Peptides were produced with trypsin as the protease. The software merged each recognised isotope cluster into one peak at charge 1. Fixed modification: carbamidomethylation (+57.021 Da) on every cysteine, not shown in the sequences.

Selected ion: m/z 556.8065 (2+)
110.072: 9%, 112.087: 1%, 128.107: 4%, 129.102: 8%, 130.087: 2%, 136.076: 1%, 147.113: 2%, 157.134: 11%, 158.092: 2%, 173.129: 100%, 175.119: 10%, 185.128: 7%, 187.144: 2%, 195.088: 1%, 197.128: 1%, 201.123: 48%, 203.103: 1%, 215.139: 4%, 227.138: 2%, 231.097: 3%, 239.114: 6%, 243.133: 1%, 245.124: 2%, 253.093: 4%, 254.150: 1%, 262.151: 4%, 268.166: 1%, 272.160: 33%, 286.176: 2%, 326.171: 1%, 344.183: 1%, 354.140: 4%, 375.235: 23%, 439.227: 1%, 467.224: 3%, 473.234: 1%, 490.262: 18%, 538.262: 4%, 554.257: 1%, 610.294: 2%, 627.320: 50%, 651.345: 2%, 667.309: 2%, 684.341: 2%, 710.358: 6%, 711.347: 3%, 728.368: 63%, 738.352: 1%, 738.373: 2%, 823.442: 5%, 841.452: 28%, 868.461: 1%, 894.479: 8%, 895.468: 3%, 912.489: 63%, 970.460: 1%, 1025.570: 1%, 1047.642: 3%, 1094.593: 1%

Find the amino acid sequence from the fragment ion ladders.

A precursor at m/z 556.8065 with charge 2+ means a neutral mass of 1111.598 Da.

y-ion ladder, read starting at the C-terminus, from H2O plus a proton (19.018):
y1 175.119: +156.101 = R
y2 262.151: +87.032 = S
y3 375.235: +113.084 = L/I
y4 490.262: +115.027 = D
y5 627.320: +137.058 = H
y6 728.368: +101.048 = T
y7 841.452: +113.084 = L/I
y8 912.489: +71.037 = A
y9 1025.570: +113.081 = L/I
Subtract the last y ion from the whole peptide (MH+): 87.04 = S

b series from the N-terminal end, starting value H+ (1.007):
b2 201.123: +200.116 = a gap that could be L/I + S, or T + V
b3 272.160: +71.037 = A
b 738.373: +466.213 = a gap, not read here
Interval from the last b ion to the full peptide (MH+ less H2O): 356.22 = a gap, not read here

Calculated mass 1111.599 Da; matched peptide SIALTHDLSR. The masses do not tell L from I, so that choice is not read from the ladders.

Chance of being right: 0.99
Fragment annotation: 110.072 = immonium H | 112.087 = immonium R-NH3 | 157.134 = int IA-CO | 158.092 = y1-NH3 | 173.129 = a2 | 175.119 = y1 | 185.128 = int IA | 187.144 = int LT-CO | 197.128 = int LT-H2O | 201.123 = b2 | 215.139 = int LT | 239.114 = int TH | 245.124 = y2-NH3 | 253.093 = int HD | 254.150 = b3-H2O | 262.151 = y2 | 268.166 = int ALT-H2O | 272.160 = b3 | 286.176 = int ALT | 354.140 = int THD | 375.235 = y3 | 467.224 = int LTHD | 473.234 = y4-NH3 | 490.262 = y4 | 610.294 = y5-NH3 | 627.320 = y5 | 710.358 = y6-H2O | 711.347 = y6-NH3 | 728.368 = y6 | 738.373 = b7 | 823.442 = y7-H2O | 841.452 = y7 | 894.479 = y8-H2O | 895.468 = y8-NH3 | 912.489 = y8 | 1025.570 = y9